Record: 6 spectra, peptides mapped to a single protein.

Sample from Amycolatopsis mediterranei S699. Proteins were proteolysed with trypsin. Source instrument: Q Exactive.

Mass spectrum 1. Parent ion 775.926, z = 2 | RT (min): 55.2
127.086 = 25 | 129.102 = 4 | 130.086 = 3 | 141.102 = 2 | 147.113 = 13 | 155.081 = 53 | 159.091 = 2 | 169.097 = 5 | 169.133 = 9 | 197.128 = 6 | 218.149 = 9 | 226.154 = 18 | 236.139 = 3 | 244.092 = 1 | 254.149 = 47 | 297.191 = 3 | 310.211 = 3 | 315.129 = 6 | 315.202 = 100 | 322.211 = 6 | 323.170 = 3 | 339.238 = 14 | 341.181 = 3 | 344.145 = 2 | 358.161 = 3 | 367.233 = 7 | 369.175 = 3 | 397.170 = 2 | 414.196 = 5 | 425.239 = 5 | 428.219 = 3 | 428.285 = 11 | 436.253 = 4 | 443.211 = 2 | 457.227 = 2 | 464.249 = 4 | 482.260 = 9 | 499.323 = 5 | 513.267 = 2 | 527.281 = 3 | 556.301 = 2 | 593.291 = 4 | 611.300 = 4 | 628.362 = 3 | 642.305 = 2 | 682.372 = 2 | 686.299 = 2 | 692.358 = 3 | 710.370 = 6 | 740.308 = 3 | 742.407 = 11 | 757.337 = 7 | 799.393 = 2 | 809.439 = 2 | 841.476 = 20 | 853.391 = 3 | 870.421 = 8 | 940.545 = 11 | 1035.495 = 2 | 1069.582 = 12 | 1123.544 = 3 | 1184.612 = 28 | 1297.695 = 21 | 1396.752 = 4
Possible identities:
1. GPVLDEVVNEAIPAK: 0.99
Fragment annotation: a(2) at 127.086; y(1)-H2O at 129.102; y(1)-NH3 at 130.086; internal PA-CO at 141.102; y(1) at 147.113; b(2) at 155.081; internal PA at 169.097; internal PV-CO at 169.133; internal PV at 197.128; y(2) at 218.149; a(3) at 226.154; b(3)-H2O at 236.139; internal NE at 244.092; b(3) at 254.149; y(3)-H2O at 297.191; internal PVL at 310.211; internal NEA at 315.129; y(3) at 315.202; a(4) at 339.238; internal DEV at 344.145; internal LDE at 358.161; b(4) at 367.233; internal VNEA at 414.196; internal PVLD at 425.239; y(4) at 428.285; internal DEVV at 443.211; internal VLDE at 457.227; b(5)-H2O at 464.249; b(5) at 482.260; y(5) at 499.323; b(6)-H2O at 593.291; b(6) at 611.300; y(6) at 628.362; a(7) at 682.372; b(7)-H2O at 692.358; b(7) at 710.370; y(7) at 742.407; b(8) at 809.439; y(8) at 841.476; y(9) at 940.545; b(10)-NH3 at 1035.495; y(10) at 1069.582; y(11) at 1184.612; y(12) at 1297.695; y(13) at 1396.752

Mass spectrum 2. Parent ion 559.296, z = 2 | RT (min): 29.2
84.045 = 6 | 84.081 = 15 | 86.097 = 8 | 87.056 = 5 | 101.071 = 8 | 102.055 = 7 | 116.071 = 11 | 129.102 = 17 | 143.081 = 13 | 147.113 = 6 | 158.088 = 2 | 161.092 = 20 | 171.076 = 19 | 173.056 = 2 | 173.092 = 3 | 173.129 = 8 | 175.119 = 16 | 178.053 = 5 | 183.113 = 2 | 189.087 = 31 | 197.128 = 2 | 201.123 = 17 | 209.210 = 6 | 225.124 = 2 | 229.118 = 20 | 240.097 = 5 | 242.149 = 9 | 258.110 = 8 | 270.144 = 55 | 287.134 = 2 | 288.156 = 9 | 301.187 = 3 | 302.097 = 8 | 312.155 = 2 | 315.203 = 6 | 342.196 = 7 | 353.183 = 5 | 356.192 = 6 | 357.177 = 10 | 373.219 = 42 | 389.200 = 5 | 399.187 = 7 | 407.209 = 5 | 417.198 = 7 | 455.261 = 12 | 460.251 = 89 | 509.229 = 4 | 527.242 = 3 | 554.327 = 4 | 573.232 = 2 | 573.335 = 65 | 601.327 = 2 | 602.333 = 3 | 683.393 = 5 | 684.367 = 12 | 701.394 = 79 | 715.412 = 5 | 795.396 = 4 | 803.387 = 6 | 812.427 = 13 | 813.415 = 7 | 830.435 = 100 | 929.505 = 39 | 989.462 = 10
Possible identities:
1. STVEQLSPTR: 0.99
Fragment annotation: imm. E-H2O at 84.045; imm. L/I at 86.097; imm. Q at 101.071; imm. E at 102.055; a(2) at 161.092; b(2)-H2O at 171.076; internal TV-CO at 173.129; y(1) at 175.119; internal TV-H2O at 183.113; b(2) at 189.087; internal TV at 201.123; internal VE at 229.118; internal EQ-H2O at 240.097; internal QL at 242.149; internal EQ at 258.110; b(3)-H2O at 270.144; b(3) at 288.156; y(6)-H2O++ at 342.196; y(3)-NH3 at 356.192; internal VEQ at 357.177; y(3) at 373.219; a(4) at 389.200; b(4)-H2O at 399.187; y(7)-NH3++ at 407.209; b(4) at 417.198; y(4) at 460.251; b(5)-H2O at 527.242; y(5) at 573.335; y(6)-NH3 at 684.367; y(6) at 701.394; y(7)-H2O at 812.427; y(7)-NH3 at 813.415; y(7) at 830.435; y(8) at 929.505

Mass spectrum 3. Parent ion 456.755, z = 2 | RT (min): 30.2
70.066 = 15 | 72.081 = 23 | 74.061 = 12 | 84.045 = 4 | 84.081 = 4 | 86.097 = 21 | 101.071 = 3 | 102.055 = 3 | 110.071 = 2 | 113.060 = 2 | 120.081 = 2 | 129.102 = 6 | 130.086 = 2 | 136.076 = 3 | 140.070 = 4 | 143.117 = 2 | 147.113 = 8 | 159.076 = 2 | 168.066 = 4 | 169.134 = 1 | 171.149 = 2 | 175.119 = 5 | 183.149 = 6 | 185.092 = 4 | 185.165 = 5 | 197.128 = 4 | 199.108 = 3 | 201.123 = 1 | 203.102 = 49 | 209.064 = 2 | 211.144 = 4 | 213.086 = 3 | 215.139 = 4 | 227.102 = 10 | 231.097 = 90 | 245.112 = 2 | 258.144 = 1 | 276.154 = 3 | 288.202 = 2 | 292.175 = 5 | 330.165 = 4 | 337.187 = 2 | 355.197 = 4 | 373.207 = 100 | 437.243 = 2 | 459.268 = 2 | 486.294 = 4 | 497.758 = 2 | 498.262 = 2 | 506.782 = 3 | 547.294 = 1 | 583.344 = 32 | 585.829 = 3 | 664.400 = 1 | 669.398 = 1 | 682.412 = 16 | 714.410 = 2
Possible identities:
1. TEVPIPEK: 0.99
Fragment annotation: imm. P at 70.066; imm. V at 72.081; a(1) at 74.061; imm. E-H2O at 84.045; imm. K-NH3 at 84.081; imm. L/I at 86.097; imm. E at 102.055; y(1)-H2O at 129.102; y(1)-NH3 at 130.086; y(1) at 147.113; internal VP-CO at 169.134; internal PI-CO at 183.149; internal VP at 197.128; internal PE-CO at 199.108; a(2) at 203.102; internal PI at 211.144; b(2)-H2O at 213.086; internal PE at 227.102; b(2) at 231.097; y(2)-H2O at 258.144; y(2) at 276.154; y(5)++ at 292.175; b(3) at 330.165; y(3)-H2O at 355.197; y(3) at 373.207; y(4) at 486.294; y(5) at 583.344; y(6)-H2O at 664.400; y(6) at 682.412

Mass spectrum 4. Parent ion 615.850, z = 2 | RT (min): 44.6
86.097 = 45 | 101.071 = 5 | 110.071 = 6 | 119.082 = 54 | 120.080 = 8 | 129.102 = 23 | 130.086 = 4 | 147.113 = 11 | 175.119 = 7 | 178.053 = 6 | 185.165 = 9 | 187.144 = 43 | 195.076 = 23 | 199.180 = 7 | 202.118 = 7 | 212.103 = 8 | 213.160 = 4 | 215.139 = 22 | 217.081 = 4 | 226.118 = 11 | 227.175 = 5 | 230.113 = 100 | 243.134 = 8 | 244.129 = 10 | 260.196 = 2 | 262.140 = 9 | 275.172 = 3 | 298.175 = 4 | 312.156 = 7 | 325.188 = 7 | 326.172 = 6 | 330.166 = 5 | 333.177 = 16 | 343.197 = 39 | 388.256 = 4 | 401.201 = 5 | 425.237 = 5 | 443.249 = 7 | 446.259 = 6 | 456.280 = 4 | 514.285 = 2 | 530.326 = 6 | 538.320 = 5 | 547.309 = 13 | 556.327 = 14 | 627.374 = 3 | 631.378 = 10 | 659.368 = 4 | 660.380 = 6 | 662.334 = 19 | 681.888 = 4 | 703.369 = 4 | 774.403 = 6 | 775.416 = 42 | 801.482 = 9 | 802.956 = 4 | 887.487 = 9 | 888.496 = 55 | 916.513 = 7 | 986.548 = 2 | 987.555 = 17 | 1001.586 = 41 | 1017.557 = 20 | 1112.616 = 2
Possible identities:
1. TQLLLDTIADK: 0.99
Fragment annotation: imm. L/I at 86.097; imm. Q at 101.071; y(1)-H2O at 129.102; y(1)-NH3 at 130.086; y(1) at 147.113; internal TI-CO at 187.144; internal LL-CO at 199.180; a(2) at 202.118; b(2)-H2O at 212.103; internal TI at 215.139; internal DT at 217.081; internal LL at 227.175; b(2) at 230.113; y(2)-H2O at 244.129; y(2) at 262.140; internal LDT-H2O at 312.156; b(3)-H2O at 325.188; b(3)-NH3 at 326.172; internal LDT at 330.166; y(3) at 333.177; b(3) at 343.197; internal DTIA at 401.201; internal LLDT at 443.249; y(4) at 446.259; b(4) at 456.280; y(5) at 547.309; y(6) at 662.334; y(7) at 775.416; y(8) at 888.496; y(9) at 1001.586; y(10)-NH3 at 1112.616
Probable second peptide in the scan: DKVLDELLER (2+), giving y(1) at 175.119; y(4) at 530.326; y(5) at 659.368; y(6) at 774.403; y(7) at 887.487; y(8) at 986.548

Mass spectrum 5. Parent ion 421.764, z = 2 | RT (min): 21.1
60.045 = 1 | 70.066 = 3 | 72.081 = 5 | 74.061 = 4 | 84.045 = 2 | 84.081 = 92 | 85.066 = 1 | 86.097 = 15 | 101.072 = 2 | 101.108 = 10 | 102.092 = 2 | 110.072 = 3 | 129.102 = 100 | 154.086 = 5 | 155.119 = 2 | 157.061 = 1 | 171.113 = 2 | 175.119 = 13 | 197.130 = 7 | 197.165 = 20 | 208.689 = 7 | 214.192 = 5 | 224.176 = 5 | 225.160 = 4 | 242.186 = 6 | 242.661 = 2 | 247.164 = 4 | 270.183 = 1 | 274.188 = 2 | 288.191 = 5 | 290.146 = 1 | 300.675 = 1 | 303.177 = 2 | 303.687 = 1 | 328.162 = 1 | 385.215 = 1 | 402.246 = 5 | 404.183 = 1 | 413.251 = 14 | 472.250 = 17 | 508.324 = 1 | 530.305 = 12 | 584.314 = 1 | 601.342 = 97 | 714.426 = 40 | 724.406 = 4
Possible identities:
1. KIAQQVR: 0.99
Fragment annotation: imm. V at 72.081; imm. Q-NH3 at 84.045; imm. K-NH3 at 84.081; imm. L/I at 86.097; imm. Q at 101.072; a(1) at 101.108; y(1) at 175.119; a(2) at 214.192; b(2)-H2O at 224.176; b(2)-NH3 at 225.160; b(2) at 242.186; y(2) at 274.188; internal AQQ at 328.162; y(3)-NH3 at 385.215; y(3) at 402.246; parent-NH3++ at 413.251; y(4) at 530.305; y(5)-NH3 at 584.314; y(5) at 601.342; y(6) at 714.426

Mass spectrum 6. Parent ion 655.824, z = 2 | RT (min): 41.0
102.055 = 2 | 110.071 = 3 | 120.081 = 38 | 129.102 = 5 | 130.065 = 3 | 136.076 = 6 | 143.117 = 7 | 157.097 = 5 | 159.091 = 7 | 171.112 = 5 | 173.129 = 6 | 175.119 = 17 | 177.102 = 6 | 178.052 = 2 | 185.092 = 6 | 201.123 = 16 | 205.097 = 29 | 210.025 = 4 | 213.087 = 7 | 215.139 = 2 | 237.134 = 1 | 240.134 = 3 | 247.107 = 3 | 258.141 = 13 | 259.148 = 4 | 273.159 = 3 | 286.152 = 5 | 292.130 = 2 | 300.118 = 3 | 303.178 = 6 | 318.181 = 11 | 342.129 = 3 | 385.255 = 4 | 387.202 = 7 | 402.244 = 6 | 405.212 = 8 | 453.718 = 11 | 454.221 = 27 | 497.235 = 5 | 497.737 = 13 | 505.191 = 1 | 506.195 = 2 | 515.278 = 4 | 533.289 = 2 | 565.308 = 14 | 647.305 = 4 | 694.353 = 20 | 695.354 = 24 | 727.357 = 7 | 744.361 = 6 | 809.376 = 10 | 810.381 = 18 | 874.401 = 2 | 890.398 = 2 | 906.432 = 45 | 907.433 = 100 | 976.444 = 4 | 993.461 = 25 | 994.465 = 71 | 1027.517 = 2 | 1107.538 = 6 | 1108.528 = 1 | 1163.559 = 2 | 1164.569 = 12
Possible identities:
1. FGISPDEYVQR: 0.99
Fragment annotation: imm. E at 102.055; imm. F at 120.081; imm. Y at 136.076; internal GI-CO at 143.117; internal SP-CO at 157.097; internal GI at 171.112; internal IS-CO at 173.129; y(1) at 175.119; a(2) at 177.102; internal SP at 185.092; internal IS at 201.123; b(2) at 205.097; internal PD at 213.087; y(2)-NH3 at 286.152; internal SPD at 300.118; y(2) at 303.178; b(3) at 318.181; internal PDE at 342.129; b(4)-H2O at 387.202; y(3) at 402.244; b(4) at 405.212; y(7)++ at 453.718; y(8)++ at 497.235; internal PDEY at 505.191; y(4) at 565.308; parent-NH3++ at 647.305; y(5) at 694.353; y(6) at 809.376; y(7) at 906.432; y(8)-NH3 at 976.444; y(8) at 993.461; y(10) at 1163.559

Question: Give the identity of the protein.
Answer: Trigger factor (tig, A0A9R0UC52).

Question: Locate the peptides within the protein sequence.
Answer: STVEQLSPTR (3-12), KIAQQVR (34-40), GPVLDEVVNEAIPAK (61-75), TEVPIPEK (294-301), TQLLLDTIADK (353-363), FGISPDEYVQR (384-394).

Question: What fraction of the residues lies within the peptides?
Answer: 62 of its 463 residues (13%).